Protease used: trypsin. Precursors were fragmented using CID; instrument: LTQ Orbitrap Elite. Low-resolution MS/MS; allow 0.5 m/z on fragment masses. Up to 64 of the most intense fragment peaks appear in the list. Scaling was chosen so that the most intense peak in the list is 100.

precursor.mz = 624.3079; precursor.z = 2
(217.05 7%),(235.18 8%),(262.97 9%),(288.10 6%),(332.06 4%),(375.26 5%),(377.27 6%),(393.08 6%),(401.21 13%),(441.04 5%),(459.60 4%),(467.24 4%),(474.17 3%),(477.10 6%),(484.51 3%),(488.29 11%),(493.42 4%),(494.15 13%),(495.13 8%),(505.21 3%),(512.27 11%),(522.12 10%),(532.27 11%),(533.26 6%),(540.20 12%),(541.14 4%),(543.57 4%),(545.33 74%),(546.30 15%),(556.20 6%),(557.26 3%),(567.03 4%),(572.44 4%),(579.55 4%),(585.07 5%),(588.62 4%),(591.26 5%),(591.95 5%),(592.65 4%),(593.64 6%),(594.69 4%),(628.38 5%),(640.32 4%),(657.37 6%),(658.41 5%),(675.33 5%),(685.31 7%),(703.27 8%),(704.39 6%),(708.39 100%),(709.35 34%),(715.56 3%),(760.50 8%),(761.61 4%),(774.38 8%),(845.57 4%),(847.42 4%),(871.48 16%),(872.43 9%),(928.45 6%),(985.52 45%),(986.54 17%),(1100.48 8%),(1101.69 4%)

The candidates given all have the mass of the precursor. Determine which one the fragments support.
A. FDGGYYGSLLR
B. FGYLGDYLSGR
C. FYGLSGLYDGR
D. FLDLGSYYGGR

Answer: A (FDGGYYGSLLR).

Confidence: confident
Peak assignments:
a_2+ 235.18
b_2+ 262.97
y_2+ 288.10
b_4+ 377.27
y_3+ 401.21
y_4+ 488.29
b_5-H2O+ 522.12
b_5+ 540.20
b_5+ isotope 541.14
y_5+ 545.33
y_5+ isotope 546.30
b_6-H2O+ 685.31
b_6+ 703.27
y_6+ 708.39
y_6+ isotope 709.35
b_8+ 847.42
y_7+ 871.48
y_7+ isotope 872.43
y_8+ 928.45
y_9+ 985.52
y_9+ isotope 986.54
y_10+ 1100.48